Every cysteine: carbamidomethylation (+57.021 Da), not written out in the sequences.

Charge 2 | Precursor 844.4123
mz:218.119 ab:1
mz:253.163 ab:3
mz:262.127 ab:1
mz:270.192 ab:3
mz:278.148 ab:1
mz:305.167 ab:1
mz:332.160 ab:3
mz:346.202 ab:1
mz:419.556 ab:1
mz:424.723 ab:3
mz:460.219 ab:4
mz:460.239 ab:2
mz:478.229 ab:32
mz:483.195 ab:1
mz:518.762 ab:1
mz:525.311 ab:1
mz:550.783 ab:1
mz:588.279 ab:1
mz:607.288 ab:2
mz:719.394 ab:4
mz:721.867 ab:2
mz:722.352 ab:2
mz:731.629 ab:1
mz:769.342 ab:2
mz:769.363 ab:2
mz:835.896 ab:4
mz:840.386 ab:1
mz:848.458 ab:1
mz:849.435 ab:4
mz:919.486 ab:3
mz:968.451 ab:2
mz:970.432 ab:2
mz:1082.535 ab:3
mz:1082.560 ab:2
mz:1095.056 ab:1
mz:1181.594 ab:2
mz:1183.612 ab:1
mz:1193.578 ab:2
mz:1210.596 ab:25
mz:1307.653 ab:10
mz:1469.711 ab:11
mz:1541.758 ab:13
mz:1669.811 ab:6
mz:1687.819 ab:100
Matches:
#1 LRPSAGHEAYQPYAQ | near certain
PTMs: none
Chemical formula: C75H110N22O23
Monoisotopic mass: 1686.8114 Da
Intensity explained: 80%
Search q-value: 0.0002
Protein match: Homogentisate 1,2-dioxygenase (hmgA, B8H072)
Residues: 61-75
Protein's organism: Caulobacter vibrioides
Neutral mass: 1686.810 Da
Peptide ends: one end was not made by the enzyme
Order taken from the database: L1-R2, P3-A5, G6-H7, Y13-A14
What each peak is:
- b(2)-NH3+, 253.163
- b(2)+, 270.192
- int. PYA, 332.160
- b(8)++, 424.723
- y(4)-H2O+, 460.219
- b(9)++, 460.239
- y(4)+, 478.229
- b(5)+, 525.311
- b(7)+, 719.394
- y(6)+, 769.342
- precursor-NH3++, 835.896
- y(7)+, 840.386
- b(9)+, 919.486
- b(10)+, 1082.535
- b(11)-NH3+, 1193.578
- b(11)+, 1210.596
- b(12)+, 1307.653
- b(14)+, 1541.758
- precursor+, 1687.819

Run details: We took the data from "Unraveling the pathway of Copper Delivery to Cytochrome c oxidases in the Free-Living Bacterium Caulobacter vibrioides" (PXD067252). The sample was obtained from Caulobacter vibrioides NA1000. Sample conditions: strain: NA1000; material: whole cells. Enzymatic digestion was performed using trypsin. Data acquired on timsTOF Pro.